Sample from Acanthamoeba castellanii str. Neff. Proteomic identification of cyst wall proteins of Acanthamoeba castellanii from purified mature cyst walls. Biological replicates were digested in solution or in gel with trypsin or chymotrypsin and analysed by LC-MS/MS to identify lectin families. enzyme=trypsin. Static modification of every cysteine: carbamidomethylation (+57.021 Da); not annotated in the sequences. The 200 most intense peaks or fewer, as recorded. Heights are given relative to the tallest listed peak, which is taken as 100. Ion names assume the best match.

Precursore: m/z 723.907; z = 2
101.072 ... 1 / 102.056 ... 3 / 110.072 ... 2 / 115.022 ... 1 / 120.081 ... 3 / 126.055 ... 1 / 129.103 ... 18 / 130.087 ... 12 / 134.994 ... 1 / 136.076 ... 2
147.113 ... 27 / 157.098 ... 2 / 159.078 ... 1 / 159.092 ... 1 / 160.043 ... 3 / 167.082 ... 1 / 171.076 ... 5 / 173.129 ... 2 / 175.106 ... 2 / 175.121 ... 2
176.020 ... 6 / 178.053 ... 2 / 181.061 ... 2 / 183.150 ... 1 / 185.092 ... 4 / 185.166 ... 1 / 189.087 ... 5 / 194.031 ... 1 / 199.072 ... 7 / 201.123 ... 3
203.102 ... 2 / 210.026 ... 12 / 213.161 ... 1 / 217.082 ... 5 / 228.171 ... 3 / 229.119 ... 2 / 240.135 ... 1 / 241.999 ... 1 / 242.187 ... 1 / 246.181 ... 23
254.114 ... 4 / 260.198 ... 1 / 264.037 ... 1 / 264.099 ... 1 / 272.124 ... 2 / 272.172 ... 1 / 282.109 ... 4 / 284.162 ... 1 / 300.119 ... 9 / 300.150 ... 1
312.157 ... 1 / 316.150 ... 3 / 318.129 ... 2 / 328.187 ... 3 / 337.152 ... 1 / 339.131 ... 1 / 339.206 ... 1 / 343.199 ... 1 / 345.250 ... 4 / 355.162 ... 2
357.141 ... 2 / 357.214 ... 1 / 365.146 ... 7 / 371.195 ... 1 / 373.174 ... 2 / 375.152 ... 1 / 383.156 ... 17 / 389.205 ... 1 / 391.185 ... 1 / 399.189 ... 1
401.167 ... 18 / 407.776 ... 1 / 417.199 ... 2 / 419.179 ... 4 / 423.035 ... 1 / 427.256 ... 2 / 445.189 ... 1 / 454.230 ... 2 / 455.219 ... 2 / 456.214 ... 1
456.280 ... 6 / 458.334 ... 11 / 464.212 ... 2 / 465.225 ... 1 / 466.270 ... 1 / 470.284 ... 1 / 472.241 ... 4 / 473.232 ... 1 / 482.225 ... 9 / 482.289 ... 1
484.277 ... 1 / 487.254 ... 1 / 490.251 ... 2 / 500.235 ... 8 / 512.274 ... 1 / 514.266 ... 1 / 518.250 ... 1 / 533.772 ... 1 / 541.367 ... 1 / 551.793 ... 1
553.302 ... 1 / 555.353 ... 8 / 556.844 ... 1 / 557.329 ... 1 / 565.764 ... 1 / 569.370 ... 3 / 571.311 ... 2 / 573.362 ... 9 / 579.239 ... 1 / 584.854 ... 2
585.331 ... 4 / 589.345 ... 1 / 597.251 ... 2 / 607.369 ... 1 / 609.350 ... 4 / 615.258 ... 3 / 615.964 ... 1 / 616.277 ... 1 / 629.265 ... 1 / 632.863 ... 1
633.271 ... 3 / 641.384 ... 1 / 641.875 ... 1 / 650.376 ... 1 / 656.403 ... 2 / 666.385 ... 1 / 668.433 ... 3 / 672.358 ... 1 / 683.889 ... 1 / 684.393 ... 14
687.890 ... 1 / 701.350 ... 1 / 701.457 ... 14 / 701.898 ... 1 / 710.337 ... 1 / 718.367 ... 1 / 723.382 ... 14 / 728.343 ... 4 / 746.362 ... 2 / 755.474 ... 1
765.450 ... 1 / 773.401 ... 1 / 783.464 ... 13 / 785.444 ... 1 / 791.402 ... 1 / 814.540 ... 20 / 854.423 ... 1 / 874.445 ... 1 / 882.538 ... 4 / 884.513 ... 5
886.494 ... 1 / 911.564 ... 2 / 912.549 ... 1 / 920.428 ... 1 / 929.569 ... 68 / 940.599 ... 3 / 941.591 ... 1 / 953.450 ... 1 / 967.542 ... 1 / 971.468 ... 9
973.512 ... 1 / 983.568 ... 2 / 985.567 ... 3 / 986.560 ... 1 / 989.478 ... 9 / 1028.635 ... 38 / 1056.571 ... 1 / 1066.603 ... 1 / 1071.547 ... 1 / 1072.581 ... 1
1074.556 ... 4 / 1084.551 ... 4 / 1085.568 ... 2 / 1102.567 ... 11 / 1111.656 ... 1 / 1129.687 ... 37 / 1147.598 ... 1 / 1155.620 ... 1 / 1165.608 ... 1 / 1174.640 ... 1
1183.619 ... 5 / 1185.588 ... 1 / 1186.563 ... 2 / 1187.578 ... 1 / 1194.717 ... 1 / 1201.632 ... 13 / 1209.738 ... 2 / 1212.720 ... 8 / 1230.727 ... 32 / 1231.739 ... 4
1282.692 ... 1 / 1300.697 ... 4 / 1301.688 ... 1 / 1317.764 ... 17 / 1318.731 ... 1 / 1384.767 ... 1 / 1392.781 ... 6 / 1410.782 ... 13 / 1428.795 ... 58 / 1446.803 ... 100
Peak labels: a1 = 102.056 | y1-H2O = 129.103 | y1-NH3 = 130.087 | y1 = 147.113 | int TV-CO = 173.129 | int TT-H2O = 185.092 | int LV-CO = 185.166 | a2 = 189.087 | b2-H2O = 199.072 | int TV = 201.123 | int TT = 203.102 | int LV = 213.161 | b2 = 217.082 | y2-H2O = 228.171 | int DL = 229.119 | int LK = 242.187 | y2 = 246.181 | b3-H2O = 300.119 | int TVD = 316.150 | b3 = 318.129 | int VDL = 328.187 | y3 = 345.250 | int DLK = 357.214 | int STTV = 389.205 | a4 = 391.185 | b4-H2O = 401.167 | y7++ = 407.776 | int TTVD = 417.199 | b4 = 419.179 | int DLVV = 427.256 | y8-H2O++ = 456.280 | y4 = 458.334 | int DLKD = 472.241 | a5 = 490.251 | b5-H2O = 500.235 | b5 = 518.250 | y5-H2O = 555.353 | y5 = 573.362 | b6-H2O = 615.258 | b6 = 633.271 | y12-H2O++ = 650.376 | y6 = 701.457 | a7 = 718.367 | b7-H2O = 728.343 | b7 = 746.362 | y7 = 814.540 | b8 = 874.445 | y8-H2O = 911.564 | y8-NH3 = 912.549 | y8 = 929.569 | b9-H2O = 971.468 | b9 = 989.478 | y9 = 1028.635 | b10-H2O = 1084.551 | b10 = 1102.567 | y10 = 1129.687 | b11-H2O = 1183.619 | b11 = 1201.632 | y11-H2O = 1212.720 | y11 = 1230.727 | y11 13C = 1231.739 | b12-H2O = 1282.692 | b12 = 1300.697 | y12 = 1317.764 | parent = 1446.803
Match: ESTTVDLKDLVVK, probability 0.99
Modifications: none; Molecular formula: C63H111N15O23; Theoretical neutral mass: 1445.7977 Da; Intensity explained: 66%; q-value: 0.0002; Protein: Small ribosomal subunit protein eS1 (ACA1_220040, L8GQT3); Residues: 176-188; Taxon: Acanthamoeba castellanii; Measured neutral mass: 1445.799 Da